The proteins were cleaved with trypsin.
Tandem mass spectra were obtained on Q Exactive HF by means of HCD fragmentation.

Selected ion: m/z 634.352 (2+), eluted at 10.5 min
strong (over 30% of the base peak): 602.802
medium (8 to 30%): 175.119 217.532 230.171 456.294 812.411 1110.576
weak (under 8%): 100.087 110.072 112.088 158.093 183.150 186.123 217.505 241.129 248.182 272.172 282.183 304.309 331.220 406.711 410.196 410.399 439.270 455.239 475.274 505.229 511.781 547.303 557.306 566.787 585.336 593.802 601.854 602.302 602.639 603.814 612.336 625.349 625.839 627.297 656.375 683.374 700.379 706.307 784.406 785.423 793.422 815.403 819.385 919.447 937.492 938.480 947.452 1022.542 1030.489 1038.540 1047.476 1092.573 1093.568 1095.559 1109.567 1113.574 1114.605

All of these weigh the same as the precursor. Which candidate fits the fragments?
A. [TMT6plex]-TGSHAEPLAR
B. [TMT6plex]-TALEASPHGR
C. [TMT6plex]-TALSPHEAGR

Chosen: A ([TMT6plex]-TGSHAEPLAR). Matched b and y ion counts: 17 for A, 5 for B and 5 for C.

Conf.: 99%
Peak identities: 110.072 = immonium H, 112.088 = immonium R-NH3, 158.093 = y1-NH3, 175.119 = y1, 230.171 = tag ion, 282.183 = int(PLA), 331.220 = b1, 406.711 = b6^2+, 439.270 = y4-NH3, 455.239 = b7^2+, 456.294 = y4, 475.274 = b3, 511.781 = b8^2+, 547.303 = b9^2+, 585.336 = y5, 612.336 = b4, 625.349 = parent-H2O^2+, 625.839 = parent-NH3^2+, 656.375 = y6, 683.374 = b5, 793.422 = y7, 812.411 = b6, 937.492 = y9, 1022.542 = b8, 1093.568 = b9